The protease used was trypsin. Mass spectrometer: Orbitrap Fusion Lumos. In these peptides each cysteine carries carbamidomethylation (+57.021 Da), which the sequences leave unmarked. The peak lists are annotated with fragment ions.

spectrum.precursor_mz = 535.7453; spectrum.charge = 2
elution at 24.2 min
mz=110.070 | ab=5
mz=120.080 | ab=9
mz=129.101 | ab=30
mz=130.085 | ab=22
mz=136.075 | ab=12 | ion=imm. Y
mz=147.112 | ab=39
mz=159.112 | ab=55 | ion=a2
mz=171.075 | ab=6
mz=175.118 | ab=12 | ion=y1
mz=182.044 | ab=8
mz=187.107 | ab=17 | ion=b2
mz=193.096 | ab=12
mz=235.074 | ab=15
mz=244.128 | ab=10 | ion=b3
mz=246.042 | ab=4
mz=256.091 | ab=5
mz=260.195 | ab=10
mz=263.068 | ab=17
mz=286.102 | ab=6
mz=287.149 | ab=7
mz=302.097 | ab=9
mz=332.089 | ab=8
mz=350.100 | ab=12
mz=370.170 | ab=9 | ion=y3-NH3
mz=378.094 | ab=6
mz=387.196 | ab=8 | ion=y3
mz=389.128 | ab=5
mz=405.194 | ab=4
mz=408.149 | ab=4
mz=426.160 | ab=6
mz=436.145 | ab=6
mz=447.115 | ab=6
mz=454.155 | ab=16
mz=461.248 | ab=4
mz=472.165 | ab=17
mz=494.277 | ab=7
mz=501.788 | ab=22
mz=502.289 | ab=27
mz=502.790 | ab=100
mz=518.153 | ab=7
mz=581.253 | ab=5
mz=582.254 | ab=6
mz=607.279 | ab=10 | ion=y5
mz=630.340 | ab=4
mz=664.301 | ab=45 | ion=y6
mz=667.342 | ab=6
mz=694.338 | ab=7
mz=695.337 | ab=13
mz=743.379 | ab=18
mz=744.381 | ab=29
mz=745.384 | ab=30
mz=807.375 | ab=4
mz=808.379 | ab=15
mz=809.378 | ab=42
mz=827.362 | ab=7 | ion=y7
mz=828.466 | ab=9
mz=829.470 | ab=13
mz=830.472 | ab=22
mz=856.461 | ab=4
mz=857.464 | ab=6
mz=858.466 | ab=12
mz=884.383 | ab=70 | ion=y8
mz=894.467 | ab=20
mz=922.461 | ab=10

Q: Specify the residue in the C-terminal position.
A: R, that is, arginine.

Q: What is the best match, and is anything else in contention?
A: SVGYGGYPDR - 0.99

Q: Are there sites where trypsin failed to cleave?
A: No, none.

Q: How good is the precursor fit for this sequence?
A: The deviation from the calculated m/z of 535.7487 is -6.4 ppm.